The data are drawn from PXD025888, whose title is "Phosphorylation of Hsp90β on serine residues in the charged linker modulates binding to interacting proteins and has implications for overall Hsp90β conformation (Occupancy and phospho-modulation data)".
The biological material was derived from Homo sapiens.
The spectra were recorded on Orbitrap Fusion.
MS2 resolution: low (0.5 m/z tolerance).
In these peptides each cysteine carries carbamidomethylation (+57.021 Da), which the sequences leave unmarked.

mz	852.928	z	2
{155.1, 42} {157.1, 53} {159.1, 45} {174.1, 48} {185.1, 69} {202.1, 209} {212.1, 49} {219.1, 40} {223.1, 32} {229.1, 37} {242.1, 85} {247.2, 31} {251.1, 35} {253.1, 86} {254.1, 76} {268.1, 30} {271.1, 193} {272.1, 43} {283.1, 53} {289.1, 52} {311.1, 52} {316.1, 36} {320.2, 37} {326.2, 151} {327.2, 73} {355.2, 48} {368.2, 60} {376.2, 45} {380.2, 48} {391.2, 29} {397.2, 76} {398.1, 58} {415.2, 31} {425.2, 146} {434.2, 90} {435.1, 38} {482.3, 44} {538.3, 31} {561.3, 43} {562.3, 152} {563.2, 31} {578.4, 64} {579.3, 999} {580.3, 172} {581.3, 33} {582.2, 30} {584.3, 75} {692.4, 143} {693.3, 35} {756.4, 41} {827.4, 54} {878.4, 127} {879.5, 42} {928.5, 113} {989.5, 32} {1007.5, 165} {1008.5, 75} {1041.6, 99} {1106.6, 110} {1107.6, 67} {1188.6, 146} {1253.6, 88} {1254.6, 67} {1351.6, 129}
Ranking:
- NSSYFVEWIPNNVK[Label:13C(6)15N(2)] [firm, 99%]
PTMs: a heavy SILAC label on K14
Molecular formula: C73[13C]6H113N17[15N]2O23
Calculated monoisotopic mass: 1703.8399 Da
Matched intensity: 60%
Observed mass: 1703.841 Da
Ion assignments:
  155.1 y1
  159.1 Imm-W
  174.1 a2
  185.1 b2-NH3
  202.1 b2
  254.1 y2
  271.1 b3-H2O
  289.1 b3
  368.2 y3
  434.2 b4-H2O
  482.3 y4
  561.3 y5-H2O
  562.3 y5-NH3
  563.2 y5-NH3 iso1
  579.3 y5
  580.3 y5 iso1
  692.4 y6
  693.3 y6 iso1
  827.4 b7
  878.4 y7
  879.5 y7 iso1
  989.5 y8-H2O
  1007.5 y8
  1008.5 y8 iso1
  1106.6 y9
  1107.6 y9 iso1
  1253.6 y10
  1254.6 y10 iso1